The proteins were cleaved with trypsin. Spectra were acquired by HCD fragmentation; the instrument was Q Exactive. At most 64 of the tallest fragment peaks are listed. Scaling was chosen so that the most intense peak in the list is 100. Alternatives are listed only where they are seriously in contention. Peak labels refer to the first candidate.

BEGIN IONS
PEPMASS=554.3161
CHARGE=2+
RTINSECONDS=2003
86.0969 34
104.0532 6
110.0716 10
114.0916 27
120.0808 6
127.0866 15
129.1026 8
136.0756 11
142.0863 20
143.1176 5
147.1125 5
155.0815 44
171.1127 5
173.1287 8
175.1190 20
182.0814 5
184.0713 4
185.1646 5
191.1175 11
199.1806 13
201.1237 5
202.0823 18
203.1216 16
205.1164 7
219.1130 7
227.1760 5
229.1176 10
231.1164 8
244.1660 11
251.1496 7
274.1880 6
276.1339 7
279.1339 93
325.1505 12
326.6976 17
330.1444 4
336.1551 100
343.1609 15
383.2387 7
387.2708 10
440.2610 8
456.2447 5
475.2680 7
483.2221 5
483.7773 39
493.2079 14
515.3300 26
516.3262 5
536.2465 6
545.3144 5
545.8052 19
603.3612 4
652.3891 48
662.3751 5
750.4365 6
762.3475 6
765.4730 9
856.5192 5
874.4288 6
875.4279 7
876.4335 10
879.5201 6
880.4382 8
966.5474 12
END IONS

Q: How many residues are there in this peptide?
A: The peptide is 9 residues long.

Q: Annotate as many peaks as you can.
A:
  175.12 y1 +R
  274.19 y2 +V
  387.27 y3 +I
  515.33 y4 +Q
  652.39 y5 +H
  326.70 y5^2
  765.47 y6 +I
  383.24 y6^2
  879.52 y7 +N
  440.26 y7^2
  966.55 y8 +S
  483.78 y8^2
  142.09 b1 +[Acetyl]-V
  229.12 b2 +S
  343.16 b3 +N
  456.24 b4 +I
  475.27 y8-NH3^2
  325.15 b3-H2O
  114.09 a1
  201.12 a2
  545.31 precursor-H2O^2
  545.81 precursor-NH3^2
  184.07 internal SN-H2O
  202.08 internal SN
  251.15 internal IH
  86.10 immonium L/I
  110.07 immonium H

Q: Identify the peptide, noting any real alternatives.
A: [Acetyl]-VSNIHQIVR, probability 0.99

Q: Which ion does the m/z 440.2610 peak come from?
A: m/z 440.2610: y7^2, the last 7 residues (NIHQIVR), charge 2+.

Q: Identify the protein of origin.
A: Phosphoserine phosphatase (PSYICH_LOCUS497, A0A9P0CCH7), residues 2 to 10.